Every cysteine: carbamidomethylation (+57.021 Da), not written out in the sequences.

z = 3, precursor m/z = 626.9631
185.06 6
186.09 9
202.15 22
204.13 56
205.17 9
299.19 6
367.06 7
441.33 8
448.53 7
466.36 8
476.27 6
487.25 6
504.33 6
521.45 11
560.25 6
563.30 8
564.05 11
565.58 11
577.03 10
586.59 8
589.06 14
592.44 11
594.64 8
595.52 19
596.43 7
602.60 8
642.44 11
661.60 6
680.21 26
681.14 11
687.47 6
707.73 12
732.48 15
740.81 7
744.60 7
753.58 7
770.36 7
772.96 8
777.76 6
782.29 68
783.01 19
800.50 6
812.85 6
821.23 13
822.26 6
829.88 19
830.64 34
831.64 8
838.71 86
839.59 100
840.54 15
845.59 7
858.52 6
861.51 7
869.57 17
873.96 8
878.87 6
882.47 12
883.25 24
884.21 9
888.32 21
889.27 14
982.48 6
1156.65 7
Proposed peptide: NSDGFFTHKLHEFDGK
Estimated confidence: very high, 99%
PTMs: none | Molecular formula: C85H119N23O26 | Theoretical neutral mass: 1877.8697 Da | Mass error: -1.2 ppm | Bond coverage: 11 of 15 | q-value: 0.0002 | Order taken from the database: F6-H8, F13-D14, G15-K16
Labelled peaks: b2 (202.15), y2 (204.13), b3-H2O (299.19), y6++ (367.06), y4 (466.36), y8++ (487.25), b5-NH3 (504.33), b5 (521.45), y14+++ (560.25), b10-H2O++ (565.58), y5 (595.52), y5 isotope (596.43), y11++ (680.21), b12++ (707.73), y6 (732.48), y12-H2O++ (744.60), y12++ (753.58), y13++ (782.29), y14-H2O++ (830.64), b14++ (838.71), y14++ (839.59), y7 (845.59), y15++ (883.25)

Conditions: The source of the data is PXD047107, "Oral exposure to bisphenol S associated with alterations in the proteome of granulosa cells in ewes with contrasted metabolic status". Biological source: Ovis aries. Digestion was done with trypsin. Measurements were performed with LTQ Orbitrap Velos as the instrument. Fragment tolerance: 0.5 m/z.